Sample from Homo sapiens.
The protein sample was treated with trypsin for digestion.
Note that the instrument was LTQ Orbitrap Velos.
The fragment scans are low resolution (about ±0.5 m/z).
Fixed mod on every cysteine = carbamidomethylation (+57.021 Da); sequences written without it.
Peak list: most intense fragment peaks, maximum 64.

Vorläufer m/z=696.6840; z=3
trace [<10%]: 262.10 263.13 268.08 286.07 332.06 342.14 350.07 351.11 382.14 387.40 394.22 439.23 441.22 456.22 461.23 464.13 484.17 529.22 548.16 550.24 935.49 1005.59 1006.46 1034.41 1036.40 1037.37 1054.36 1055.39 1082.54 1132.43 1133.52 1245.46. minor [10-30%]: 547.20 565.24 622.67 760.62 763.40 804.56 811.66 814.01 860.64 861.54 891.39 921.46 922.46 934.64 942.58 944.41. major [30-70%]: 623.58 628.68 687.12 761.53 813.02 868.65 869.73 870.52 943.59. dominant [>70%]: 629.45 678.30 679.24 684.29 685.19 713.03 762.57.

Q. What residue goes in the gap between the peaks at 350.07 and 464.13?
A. Difference 114.06, in line with asparagine (N) (residue mass 114.04).

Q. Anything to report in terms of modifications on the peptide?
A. Yes, list oxidation on M3 and a SILAC label on K18.

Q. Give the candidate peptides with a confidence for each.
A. SDM[+15.9949]NTVLNYIFSHAQVTK[+4.0251]
Assignment confidence: very high, 99%

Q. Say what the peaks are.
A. b3-H2O at 332.06, b3 at 350.07, b4 at 464.13, b5-H2O at 547.20, y5 at 550.24, b5 at 565.24, y16+++ at 629.45, y6 at 687.12, y12++ at 713.03, y13++ at 762.57, y14++ at 813.02, b15-H2O++ at 860.64, b15++ or y15++ at 869.73, b8 at 891.39, y8 at 921.46, y16-H2O++ at 934.64, y16++ at 943.59, y9 at 1034.41, b9-H2O at 1036.40, b9 at 1054.36, b9 13C at 1055.39

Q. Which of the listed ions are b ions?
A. b3, b4, b5, b8 and b9.